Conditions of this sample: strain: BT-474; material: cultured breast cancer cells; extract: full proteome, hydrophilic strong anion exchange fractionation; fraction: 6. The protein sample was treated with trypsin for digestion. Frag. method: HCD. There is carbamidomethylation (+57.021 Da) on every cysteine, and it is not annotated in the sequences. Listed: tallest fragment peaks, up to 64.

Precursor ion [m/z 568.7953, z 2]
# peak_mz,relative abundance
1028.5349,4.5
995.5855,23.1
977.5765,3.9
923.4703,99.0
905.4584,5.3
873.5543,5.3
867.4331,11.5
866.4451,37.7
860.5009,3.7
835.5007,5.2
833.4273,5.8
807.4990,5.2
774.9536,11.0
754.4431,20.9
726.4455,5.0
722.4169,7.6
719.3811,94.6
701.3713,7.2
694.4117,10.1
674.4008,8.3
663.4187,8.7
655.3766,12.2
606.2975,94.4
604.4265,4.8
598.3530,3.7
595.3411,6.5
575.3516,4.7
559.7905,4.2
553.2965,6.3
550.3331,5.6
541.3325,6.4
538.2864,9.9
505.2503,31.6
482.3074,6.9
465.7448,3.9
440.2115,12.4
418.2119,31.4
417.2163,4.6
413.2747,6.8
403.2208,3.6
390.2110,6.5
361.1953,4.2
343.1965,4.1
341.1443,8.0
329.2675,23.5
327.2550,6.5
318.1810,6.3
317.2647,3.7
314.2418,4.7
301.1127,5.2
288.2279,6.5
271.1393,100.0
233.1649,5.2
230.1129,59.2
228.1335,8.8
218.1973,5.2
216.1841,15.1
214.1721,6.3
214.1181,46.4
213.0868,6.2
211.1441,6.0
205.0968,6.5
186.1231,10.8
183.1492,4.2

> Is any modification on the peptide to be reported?
Yes (carbamylation on the N-terminus).

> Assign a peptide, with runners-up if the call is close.
* [Carbamyl]-GIGFLTSGWR (secure, 99%)

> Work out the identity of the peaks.
361.1953 = y2, 505.2503 = y4, 606.2975 = y5, 866.4451 = y7, 923.4703 = y8, 214.1181 = b2, 271.1393 = b3, 418.2119 = b4, 905.4584 = y8-18, 186.1231 = a2, 390.2110 = a4, 559.7905 = prec-18^2, 205.0968 = int(GF), 318.1810 = int(IGF)